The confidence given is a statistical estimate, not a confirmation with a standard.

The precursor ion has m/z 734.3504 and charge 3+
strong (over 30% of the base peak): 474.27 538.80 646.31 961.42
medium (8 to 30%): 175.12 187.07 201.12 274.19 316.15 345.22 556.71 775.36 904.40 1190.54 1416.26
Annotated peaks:
m/z 175.12: y1 +R
m/z 274.19: y2 +V
m/z 345.22: y3 +A
m/z 474.27: y4 +E
m/z 646.31: y6 +GD
m/z 775.36: y7 +E
m/z 904.40: y8 +E
m/z 961.42: y9 +G
m/z 187.07: GE internal
m/z 201.12: SL internal
m/z 316.15: SLD internal
Rank 1: ETFTGLYSLDIGEEGDEAVR [strong, 90%]
PTMs: none
Molecular formula: C95H145N23O37
Explained intensity: 79%
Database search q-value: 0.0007
Precursor neutral mass: 2200.029 Da
Order taken from the database: E1-I11, G15-D16

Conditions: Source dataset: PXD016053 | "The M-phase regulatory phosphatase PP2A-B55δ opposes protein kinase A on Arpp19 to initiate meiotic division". Organism of origin: Xenopus laevis. Digestion protease: trypsin. Analysis was carried out on Q Exactive Plus.